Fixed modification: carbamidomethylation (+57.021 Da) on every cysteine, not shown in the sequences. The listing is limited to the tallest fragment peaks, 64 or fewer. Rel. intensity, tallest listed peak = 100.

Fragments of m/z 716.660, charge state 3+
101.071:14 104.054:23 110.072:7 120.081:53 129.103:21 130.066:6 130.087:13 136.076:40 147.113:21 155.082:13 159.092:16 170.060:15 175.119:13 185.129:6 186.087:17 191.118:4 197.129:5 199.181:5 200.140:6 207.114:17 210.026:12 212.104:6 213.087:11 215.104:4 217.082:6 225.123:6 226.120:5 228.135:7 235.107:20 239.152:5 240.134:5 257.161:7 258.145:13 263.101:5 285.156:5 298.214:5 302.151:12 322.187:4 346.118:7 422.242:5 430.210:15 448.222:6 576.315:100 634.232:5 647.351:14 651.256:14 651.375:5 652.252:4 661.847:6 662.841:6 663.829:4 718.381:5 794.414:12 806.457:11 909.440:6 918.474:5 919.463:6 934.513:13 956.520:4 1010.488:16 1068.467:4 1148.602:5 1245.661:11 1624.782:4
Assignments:
m/z 101.07: Q immonium
m/z 104.05: M immonium
m/z 120.08: F immonium
m/z 129.10: y1-H2O
m/z 130.09: y1-NH3
m/z 136.08: Y immonium
m/z 147.11: y1
m/z 155.08: int. PG
m/z 186.09: int. NA
m/z 207.11: a2
m/z 217.08: int. TD
m/z 226.12: int. APG
m/z 228.14: int. AVG
m/z 235.11: b2
m/z 240.13: y4++
m/z 257.16: y2-H2O
m/z 258.15: y2-NH3
m/z 263.10: int. DF
m/z 285.16: int. NAV
m/z 302.15: int. PGF
m/z 346.12: int. ACN
m/z 422.24: y3
m/z 430.21: int. PGFQ
m/z 576.32: y5
m/z 634.23: b6-NH3
m/z 647.35: y6
m/z 651.26: b6
m/z 794.41: y7
m/z 909.44: y8
m/z 1010.49: y9
Proposed peptides:
1. YAACNAVGQMATDFAPGFQK as its M+1 isotope	0.85
2. something else	0.15
Formula: C94H139N25O29S2
Calculated mass: 2145.9612 Da
Matched intensity: 69%
Protein's organism: Homo sapiens
Measured neutral mass: 2146.958 Da (M+1 peak)
Order not fixed by the main ion series: Y1-A2, A3-A6, V7-A11, F18-Q19
Further peaks fit a co-eluting peptide: WPDVQYQILGGR [z=2] - y1 175.12, y7 806.46, y8 934.51, y10 1148.60, y11 1245.66

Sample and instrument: The sample was sourced from Homo sapiens. Recorded for this sample: material: ejaculated spermatozoa. Cleavage enzyme: trypsin. The method of fragmentation was HCD.